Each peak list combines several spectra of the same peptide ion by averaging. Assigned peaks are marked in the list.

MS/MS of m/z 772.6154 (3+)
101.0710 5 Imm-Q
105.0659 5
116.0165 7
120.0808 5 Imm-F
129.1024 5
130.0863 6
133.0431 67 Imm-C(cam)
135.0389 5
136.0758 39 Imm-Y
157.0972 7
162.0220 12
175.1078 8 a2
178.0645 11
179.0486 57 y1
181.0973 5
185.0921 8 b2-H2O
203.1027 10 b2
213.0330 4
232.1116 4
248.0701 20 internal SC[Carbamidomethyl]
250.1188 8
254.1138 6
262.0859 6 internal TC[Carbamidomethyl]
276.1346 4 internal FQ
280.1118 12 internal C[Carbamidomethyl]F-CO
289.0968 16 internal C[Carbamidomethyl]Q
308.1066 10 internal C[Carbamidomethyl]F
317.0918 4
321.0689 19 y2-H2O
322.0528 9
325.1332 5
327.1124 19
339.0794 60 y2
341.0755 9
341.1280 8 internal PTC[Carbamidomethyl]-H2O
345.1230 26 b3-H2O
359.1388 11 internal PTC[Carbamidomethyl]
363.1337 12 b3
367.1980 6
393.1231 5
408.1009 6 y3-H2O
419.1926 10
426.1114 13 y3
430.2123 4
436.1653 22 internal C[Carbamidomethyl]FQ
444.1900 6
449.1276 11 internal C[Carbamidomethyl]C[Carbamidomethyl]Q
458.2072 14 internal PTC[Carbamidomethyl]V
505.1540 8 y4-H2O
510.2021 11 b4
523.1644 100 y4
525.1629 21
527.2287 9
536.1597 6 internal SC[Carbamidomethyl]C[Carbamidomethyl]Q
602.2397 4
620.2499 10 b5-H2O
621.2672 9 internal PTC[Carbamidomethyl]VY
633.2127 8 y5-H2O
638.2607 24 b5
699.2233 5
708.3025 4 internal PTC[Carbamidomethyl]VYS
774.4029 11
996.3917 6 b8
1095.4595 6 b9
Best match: TTC[Carbamidomethyl]FQPTC[Carbamidomethyl]VYSC[Carbamidomethyl]C[Carbamidomethyl]QPSC[Carbamidomethyl]C[Carbamidomethyl], very strong
Molecular formula: C91H138N26O33S6
Intensity explained: 76%
Cleavages seen: 10 of 17
Species: Homo sapiens

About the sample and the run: Derived from Homo sapiens. The method of fragmentation was HCD.